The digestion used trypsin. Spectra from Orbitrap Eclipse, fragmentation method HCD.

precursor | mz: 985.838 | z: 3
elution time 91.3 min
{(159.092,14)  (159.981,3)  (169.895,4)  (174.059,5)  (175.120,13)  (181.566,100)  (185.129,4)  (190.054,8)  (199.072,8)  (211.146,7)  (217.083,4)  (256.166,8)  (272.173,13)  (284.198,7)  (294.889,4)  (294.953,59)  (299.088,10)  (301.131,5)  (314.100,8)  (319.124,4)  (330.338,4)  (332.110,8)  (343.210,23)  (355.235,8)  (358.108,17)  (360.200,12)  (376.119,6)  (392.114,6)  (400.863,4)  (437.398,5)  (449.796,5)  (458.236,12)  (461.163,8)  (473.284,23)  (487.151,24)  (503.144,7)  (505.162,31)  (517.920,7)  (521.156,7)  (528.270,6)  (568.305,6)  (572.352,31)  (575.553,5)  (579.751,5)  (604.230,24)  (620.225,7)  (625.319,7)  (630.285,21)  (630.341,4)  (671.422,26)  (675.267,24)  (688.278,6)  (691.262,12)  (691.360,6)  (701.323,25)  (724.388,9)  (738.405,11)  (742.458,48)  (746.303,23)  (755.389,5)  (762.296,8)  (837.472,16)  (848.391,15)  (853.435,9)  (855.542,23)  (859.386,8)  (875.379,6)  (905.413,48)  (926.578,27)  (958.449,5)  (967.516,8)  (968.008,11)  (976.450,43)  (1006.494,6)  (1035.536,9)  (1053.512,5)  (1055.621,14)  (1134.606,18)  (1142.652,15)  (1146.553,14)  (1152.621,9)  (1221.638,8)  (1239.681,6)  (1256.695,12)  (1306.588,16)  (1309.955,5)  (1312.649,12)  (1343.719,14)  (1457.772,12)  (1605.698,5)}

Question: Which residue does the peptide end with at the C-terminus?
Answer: It is arginine (R).

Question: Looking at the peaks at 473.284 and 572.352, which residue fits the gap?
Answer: The gap is 99.068, which matches valine (V), residue mass 99.068.

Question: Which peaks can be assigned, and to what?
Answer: {"y1": 175.120, "y3": 360.200, "y4": 473.284, "y5": 572.352, "y6": 671.422, "y7": 742.458, "y8": 855.542, "y9": 926.578, "y10": 1055.621, "y11": 1142.652, "y12": 1256.695, "y13": 1343.719, "y14": 1457.772, "b2": 211.146, "b5": 568.305, "b6": 738.405, "b7": 837.472, "b10": 1152.621, "b11": 1312.649, "y12-NH3": 1239.681, "b9-H2O": 1035.536, "b10-H2O": 1134.606, "int ALA": 256.166, "int LAV": 284.198, "int ALAV": 355.235, "int C[Carbamidomethyl]WN": 461.163, "int LDEK[Acetyl]": 528.270, "int PLDEK[Acetyl]": 625.319, "int PLDEK[Acetyl]V": 724.388, "immonium W": 159.092}

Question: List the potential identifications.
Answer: LPLDEK[Acetyl]VESVC[Carbamidomethyl]WNSNSEALAVVLANR (0.99)

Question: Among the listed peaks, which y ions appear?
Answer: y1, y3, y4, y5, y6, y7, y8, y9, y10, y11, y12, y13 and y14.